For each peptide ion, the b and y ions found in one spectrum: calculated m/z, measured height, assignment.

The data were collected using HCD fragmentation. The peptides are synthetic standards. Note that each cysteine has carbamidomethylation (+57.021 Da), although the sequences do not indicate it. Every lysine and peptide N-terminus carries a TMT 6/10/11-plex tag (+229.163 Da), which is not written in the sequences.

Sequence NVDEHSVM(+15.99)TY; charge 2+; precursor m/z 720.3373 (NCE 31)
182.081 5 y1
283.129 8 y2
344.213 6 b1
412.709 50 b5++
430.164 15 y3
443.282 9 b2
456.225 100 b6++
505.759 34 b7++
558.308 58 b3
579.277 90 b8++
629.800 16 b9++
687.351 70 b4
753.324 5 y6
824.410 48 b5
882.366 4 y7
911.442 51 b6
1010.510 24 b7

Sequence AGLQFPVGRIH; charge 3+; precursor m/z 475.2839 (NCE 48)
120.081 99 F immonium
156.077 37 y1
269.161 8 y2
301.207 24 b1
358.229 100 b2
471.313 67 b3
482.283 16 y4
581.352 19 y5
599.371 30 b4
678.405 21 y6
825.473 2 y7

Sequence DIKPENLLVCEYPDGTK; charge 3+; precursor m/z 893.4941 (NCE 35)
345.197 9 b1
373.716 14 y5++
376.276 14 y1
408.273 8 b3++
455.248 7 y6++
456.800 1 b4++
458.281 4 b2
477.323 5 y2
521.321 11 b5++
534.345 52 y3
578.342 34 b6++
599.784 1 y8++
634.884 73 b7++
649.372 12 y4
691.426 100 b8++
740.961 56 b9++
746.425 99 y5
815.539 11 b3
820.976 22 b10++
885.497 44 b11++
909.488 19 y6
967.029 12 b12++
1038.531 9 y7
1041.635 2 b5
1073.069 3 b14++
1111.101 1 y15++
1155.677 4 b6
1167.643 1 y16++
1198.561 18 y8
1268.761 5 b7
1297.630 10 y9
1381.846 6 b8
1410.714 3 y10
1480.914 5 b9

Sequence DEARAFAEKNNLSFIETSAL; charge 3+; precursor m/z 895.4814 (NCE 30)
132.102 53 y1
203.139 79 y2
290.171 16 y3
345.197 58 b1
351.193 21 b4++
386.711 5 b5++
391.219 21 y4
460.245 11 b6++
474.240 47 b2
495.764 5 b7++
520.261 5 y5
545.277 5 b3
560.285 37 b8++
738.914 16 b9++
795.936 21 b10++
852.957 53 b11++
883.480 21 y14++
909.499 47 b12++
953.015 90 b13++
990.521 5 b7
1026.549 100 b14++
1070.584 11 y17++
1083.091 53 b15++
1106.102 16 y18++
1119.563 11 b8
1147.613 84 b16++
1170.624 21 y19++
1198.137 16 b17++
1241.653 16 b18++
1277.171 11 b19++

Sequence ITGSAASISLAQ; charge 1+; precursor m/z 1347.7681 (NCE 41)
218.114 6 y2
343.254 80 b1
444.302 41 b2
501.323 39 b3
588.355 100 b4
659.393 95 b5
730.430 90 b6
817.462 63 b7
930.546 11 b8
1017.578 9 b9

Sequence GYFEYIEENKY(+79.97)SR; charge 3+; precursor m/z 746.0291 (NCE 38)
175.119 48 y1
262.151 9 y2
287.192 22 b1
431.723 8 y4++
450.255 27 b2
488.744 31 y5++
505.181 13 y3
553.266 20 y6++
597.323 31 b3
617.787 9 y7++
674.329 7 y8++
726.366 100 b4
755.861 21 y9++
820.382 6 y10++
862.439 6 y4
866.453 9 b10++
889.429 68 b5
893.916 8 y11++
975.448 8 y12++
976.481 11 y5
1002.513 23 b6
1031.484 31 b12++
1105.524 5 y6
1131.556 16 b7
1234.567 6 y7
1260.599 7 b8
1510.714 4 y9

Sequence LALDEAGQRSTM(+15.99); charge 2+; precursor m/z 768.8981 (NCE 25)
166.053 10 y1
267.101 10 y2
343.254 45 b1
354.133 7 y3
414.291 31 b2
510.234 3 y4
527.375 28 b3
592.335 28 b9++
635.851 14 b10++
642.402 100 b4
686.375 38 b11++
766.351 28 y7
771.445 31 b5
842.482 14 b6
895.394 69 y8
899.504 7 b7
1010.421 17 y9
1027.562 7 b8
1123.505 14 y10
1194.542 28 y11

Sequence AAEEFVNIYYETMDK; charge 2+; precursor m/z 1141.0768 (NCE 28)
301.207 20 b1
372.244 14 b2
376.276 100 y1
491.303 13 y2
501.287 31 b3
622.343 11 y3
630.330 49 b4
723.391 25 y4
777.398 42 b5
852.433 18 y5
876.466 49 b6
990.509 32 b7
1015.497 24 y6
1103.593 38 b8
1178.560 48 y7
1266.657 17 b9
1291.644 13 y8
1405.687 29 y9
1429.720 10 b10
1504.755 11 y10
1558.763 8 b11
1651.824 6 y11
1905.878 7 b14

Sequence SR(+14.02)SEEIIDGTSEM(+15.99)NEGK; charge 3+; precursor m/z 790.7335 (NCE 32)
244.163 2 b2++
352.200 3 b4++
376.276 9 y1
412.213 6 y5++
416.722 19 b5++
433.297 67 y2
473.264 11 b6++
520.250 3 y7++
529.806 16 b7++
562.340 28 y3
587.319 100 b8++
615.830 12 b9++
666.354 19 b10++
676.383 39 y4
709.870 10 b11++
774.391 27 b12++
823.418 9 y5
832.436 6 b5
847.909 5 b13++
904.930 3 b14++
945.520 8 b6
952.461 6 y6
969.452 5 b15++
1039.493 4 y7
1058.604 5 b7
1173.631 12 b8
1197.562 8 y9
1230.653 5 b9
1331.700 4 b10
1418.732 2 b11
1547.775 2 b12

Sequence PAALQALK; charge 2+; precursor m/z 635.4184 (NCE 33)
327.223 4 b1
376.276 100 y1
398.260 66 b2
469.297 95 b3
489.360 49 y2
560.397 65 y3
582.381 77 b4
688.456 78 y4
710.440 56 b5
781.477 48 b6
801.540 55 y5
872.577 43 y6
894.561 39 b7
943.614 16 y7

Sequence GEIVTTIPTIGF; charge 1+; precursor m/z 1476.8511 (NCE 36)
166.086 1 y1
223.108 3 y2
287.192 7 b1
336.192 2 y3
416.234 83 b2
529.318 100 b3
534.292 6 y5
628.387 99 b4
729.434 91 b5
830.482 78 b6
943.566 15 b7
1040.619 1 b8
1141.667 1 b9

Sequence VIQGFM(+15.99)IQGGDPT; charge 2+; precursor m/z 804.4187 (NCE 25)
217.118 100 y2
329.239 3 b1
332.145 6 y3
442.323 5 b2
446.188 6 y5
570.381 6 b3
574.247 6 y6
627.403 2 b4
687.331 2 y7
774.471 9 b5
921.507 14 b6
1034.591 15 b7
1162.649 12 b8
1219.671 3 b9
1276.692 4 b10
1391.719 36 b11

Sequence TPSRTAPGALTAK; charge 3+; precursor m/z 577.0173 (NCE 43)
274.684 2 y3++
331.218 100 b1
336.206 36 b4++
376.276 90 y1
386.729 14 b5++
422.248 14 b6++
443.782 9 y7++
447.313 84 y2
470.774 3 b7++
499.285 11 b8++
515.303 15 b3
534.804 20 b9++
548.361 86 y3
591.346 13 b10++
607.875 2 y10++
641.869 9 b11++
661.445 25 y4
671.404 2 b4
677.388 4 b12++
699.917 29 y12++
732.482 11 y5
772.451 3 b5
789.503 17 y6
843.489 4 b6
886.556 34 y7
957.593 6 y8
997.563 5 b8
1058.641 4 y9
1068.600 5 b9
1181.684 2 b10
1282.732 2 b11
1398.827 1 y12